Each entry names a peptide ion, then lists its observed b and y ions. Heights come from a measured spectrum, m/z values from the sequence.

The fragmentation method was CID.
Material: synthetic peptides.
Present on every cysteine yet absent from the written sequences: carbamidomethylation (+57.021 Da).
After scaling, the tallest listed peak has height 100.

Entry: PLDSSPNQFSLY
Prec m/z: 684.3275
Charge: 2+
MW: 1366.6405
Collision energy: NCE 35
211.144(2%) [b2+]
295.165(39%) [y2+]
326.171(19%) [b3+]
382.197(23%) [y3+]
413.203(14%) [b4+]
500.235(62%) [b5+]
529.266(100%) [y4+]
597.288(6%) [b6+]
657.324(16%) [y5+]
711.331(11%) [b7+]
771.367(5%) [y6+]
839.389(80%) [b8+]
868.420(88%) [y7+]
955.452(13%) [y8+]
986.458(73%) [b9+]
1042.484(6%) [y9+]
1073.490(59%) [b10+]
1186.574(88%) [b11+]
1270.595(1%) [y11+]
END

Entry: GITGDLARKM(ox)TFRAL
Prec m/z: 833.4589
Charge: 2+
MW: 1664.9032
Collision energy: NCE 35
272.160(1%) [b3+]
329.182(1%) [b4+]
359.240(3%) [y3+]
441.747(1%) [y7++]
444.209(2%) [b5+]
506.309(9%) [y4+]
519.797(1%) [y8++]
530.284(1%) [b10++]
555.316(7%) [y9++]
557.293(3%) [b6+]
580.808(34%) [b11++]
607.356(8%) [y5+]
611.858(100%) [y10++]
628.330(6%) [b7+]
654.342(1%) [b12++]
669.372(5%) [y11++]
732.393(29%) [b13++]
748.406(4%) [y13++]
754.392(8%) [y6+]
767.912(40%) [b14++]
784.431(26%) [b8+]
804.948(3%) [y14++]
882.487(8%) [y7+]
912.526(5%) [b9+]
1038.588(1%) [y8+]
1059.562(2%) [b10+]
1109.625(1%) [y9+]
1160.609(2%) [b11+]
1222.709(1%) [y10+]
1307.678(3%) [b12+]
1337.736(1%) [y11+]
1495.805(1%) [y13+]
END

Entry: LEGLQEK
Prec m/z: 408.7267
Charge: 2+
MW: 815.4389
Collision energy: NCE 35
147.113(1%) [y1+]
243.134(34%) [b2+]
259.153(1%) [y4++]
276.155(1%) [y2+]
300.155(2%) [b3+]
352.185(1%) [y6++]
404.214(1%) [y3+]
413.239(1%) [b4+]
517.298(1%) [y4+]
541.298(1%) [b5+]
574.320(100%) [y5+]
670.341(1%) [b6+]
703.362(11%) [y6+]
END